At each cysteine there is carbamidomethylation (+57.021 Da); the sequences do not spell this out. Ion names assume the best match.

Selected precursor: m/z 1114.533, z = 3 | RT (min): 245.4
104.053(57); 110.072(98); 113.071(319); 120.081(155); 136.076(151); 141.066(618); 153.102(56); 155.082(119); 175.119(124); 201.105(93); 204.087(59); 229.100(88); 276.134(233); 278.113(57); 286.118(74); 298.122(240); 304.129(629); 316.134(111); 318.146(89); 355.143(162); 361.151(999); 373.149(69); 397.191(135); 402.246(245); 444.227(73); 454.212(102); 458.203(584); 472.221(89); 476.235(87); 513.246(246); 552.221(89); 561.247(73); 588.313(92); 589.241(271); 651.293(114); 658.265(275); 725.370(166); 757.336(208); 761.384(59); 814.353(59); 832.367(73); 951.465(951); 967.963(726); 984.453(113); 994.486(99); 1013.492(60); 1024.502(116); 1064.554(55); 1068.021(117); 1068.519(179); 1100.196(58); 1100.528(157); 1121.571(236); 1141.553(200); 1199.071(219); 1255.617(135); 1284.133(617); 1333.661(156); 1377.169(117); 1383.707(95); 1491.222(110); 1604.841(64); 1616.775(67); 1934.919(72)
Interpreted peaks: 361.151 b3 | 951.465 y8 | 967.963 y17^2 | 304.129 b2 | 141.066 b1 | 1284.133 y23^2 | 458.203 b4 | 113.071 a1 | 658.265 b6-18 | 589.241 b5 | 402.246 y3 | 298.122 internal PMS-18 | 1121.571 y10 | 276.134 a2 | 1199.071 y21^2 | 757.336 b7-18 | 1141.553 y20^2 | 1068.519 y19^2 iso1 | 725.370 y6 | 1333.661 y24^2 | 120.081 immonium F | 136.076 immonium Y | 1255.617 y22^2 | 175.119 y1 | 155.082 internal GP | 1068.021 y19^2 | 1377.169 y25^2 | 1024.502 y18^2 | 651.293 internal PGMEHV | 316.134 internal PMS | 1491.222 y27^2 | 994.486 y27^3 | 110.072 immonium H | 1383.707 y12 | 201.105 internal PM-28 | 588.313 y5 | 318.146 internal YGP | 472.221 internal PMSVG | 552.221 internal PGMEH | 229.100 internal PM | 476.235 y8^2 | 286.118 b2-18 | 561.247 a5 | 832.367 b8 | 1934.919 y17 | 1013.492 y28^3 | 814.353 b8-18 | 104.053 immonium M | 1064.554 y9
Peptide: [Carbamyl]-PYGPMSVGLDFSLPGMEHVYGIPEHADNLR
Match confidence: 0.99
Modifications: carbamylation on the N-terminus; Chemical formula: C149H221N39O45S2; Share of listed intensity explained: 88%; Taxon: Homo sapiens; Observed mass: 3340.577 Da; Residues whose order the peaks leave open: P14-H18, V19-Y20, P23-E24, A26-D27, N28-L29

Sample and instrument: Organism of origin: Homo sapiens. Digested with trypsin. How were the ions fragmented? By HCD.